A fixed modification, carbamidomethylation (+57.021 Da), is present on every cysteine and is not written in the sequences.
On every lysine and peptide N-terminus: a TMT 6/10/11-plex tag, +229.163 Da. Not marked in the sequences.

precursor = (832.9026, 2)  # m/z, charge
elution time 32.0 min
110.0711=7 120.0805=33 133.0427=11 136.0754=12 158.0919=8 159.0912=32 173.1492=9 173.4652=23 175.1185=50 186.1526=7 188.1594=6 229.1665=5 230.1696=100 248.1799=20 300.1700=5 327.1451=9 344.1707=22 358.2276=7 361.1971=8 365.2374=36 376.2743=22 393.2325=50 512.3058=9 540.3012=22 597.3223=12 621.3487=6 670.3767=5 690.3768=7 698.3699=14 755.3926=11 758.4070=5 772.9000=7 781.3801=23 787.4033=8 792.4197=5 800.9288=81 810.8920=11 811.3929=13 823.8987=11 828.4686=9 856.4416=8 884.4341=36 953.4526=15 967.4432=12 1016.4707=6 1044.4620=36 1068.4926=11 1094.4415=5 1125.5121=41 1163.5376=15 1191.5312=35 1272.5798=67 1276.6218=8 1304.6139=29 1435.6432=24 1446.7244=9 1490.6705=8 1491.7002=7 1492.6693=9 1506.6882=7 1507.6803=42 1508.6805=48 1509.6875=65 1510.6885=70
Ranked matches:
- YFGTGECFLWR (prob. 0.99)
Modified residues: only the fixed ones; Elemental formula: C76[13C]4H110N17[15N]O19S; Theoretical neutral mass: 1663.8020 Da; Intensity explained: 58%; Cleavages seen: 10 of 10; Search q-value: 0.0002; From protein: Oxidation resistance protein 1 (CTHT_0048460, G0SB07); Residues: 203-213; Species: Chaetomium thermophilum
Assignments: whole tag 230.1696, y10 1272.5798, b1 393.2325, y1 175.1185, y9 1125.5121, b6 884.4341, a1 365.2374, b7 1044.4620, b8 1191.5312, imm. F 120.0805, imm. W 159.0912, b9 1304.6139, y5 781.3801, b2 540.3012, y2-NH3 344.1707, a8 1163.5376, b4 698.3699, y7 967.4432, imm. Y 136.0754, b3 597.3223, p-H2O²⁺ 823.8987, y8 1068.4926, b5 755.3926, imm. C(cam) 133.0427, a2 512.3058, a6 856.4416, y1-NH3 158.0919, y2 361.1971, a9 1276.6218, a7 1016.4707, y4 621.3487, a4 670.3767, int(LW) 300.1700

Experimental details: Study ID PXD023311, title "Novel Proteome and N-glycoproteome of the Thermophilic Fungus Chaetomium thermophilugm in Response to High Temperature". The biological source of the sample is Thermochaetoides thermophila. Peptides were generated by digestion with trypsin. Data were collected with HCD fragmentation on Q Exactive Plus.